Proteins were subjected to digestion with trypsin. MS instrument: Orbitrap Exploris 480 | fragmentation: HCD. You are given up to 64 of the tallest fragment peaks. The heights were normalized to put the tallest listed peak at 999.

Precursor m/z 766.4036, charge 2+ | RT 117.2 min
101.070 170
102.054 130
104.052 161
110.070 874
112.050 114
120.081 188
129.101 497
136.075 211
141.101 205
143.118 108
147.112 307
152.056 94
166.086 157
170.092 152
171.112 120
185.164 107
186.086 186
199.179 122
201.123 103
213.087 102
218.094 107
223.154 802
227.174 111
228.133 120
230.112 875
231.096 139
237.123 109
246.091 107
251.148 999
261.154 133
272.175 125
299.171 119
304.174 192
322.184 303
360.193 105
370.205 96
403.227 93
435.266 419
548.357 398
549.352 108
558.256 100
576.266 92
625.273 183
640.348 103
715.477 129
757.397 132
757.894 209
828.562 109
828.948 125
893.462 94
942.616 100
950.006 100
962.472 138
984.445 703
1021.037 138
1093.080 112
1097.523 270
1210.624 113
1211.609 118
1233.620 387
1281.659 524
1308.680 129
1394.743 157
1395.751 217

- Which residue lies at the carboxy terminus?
  That is lysine (K).

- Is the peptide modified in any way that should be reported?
  No, none.

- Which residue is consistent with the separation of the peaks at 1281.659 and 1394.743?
  The two peaks differ by 113.084; this matches leucine or isoleucine (L/I), residue mass 113.084.

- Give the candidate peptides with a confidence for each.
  {"HLALLPYVTDMMK": "secure, 99%"}

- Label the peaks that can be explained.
  y_1 = 147.112, y_5 = 625.273, y_8 = 984.445, y_9 = 1097.523, y_10 = 1210.624, y_11 = 1281.659, y_12 = 1394.743, b_2 = 251.148, b_3 = 322.184, b_4 = 435.266, b_5 = 548.357, y_1-H2O = 129.101, b_3-H2O = 304.174, a_2 = 223.154, precursor-H2O 2+ = 757.397, precursor-NH3 2+ = 757.894, internal-LL-CO = 199.179, internal-VT = 201.123, internal-LL = 227.174, internal-PYVTD = 576.266, imm. M = 104.052, imm. H = 110.070, imm. Y = 136.075, y_12 M+1 = 1395.751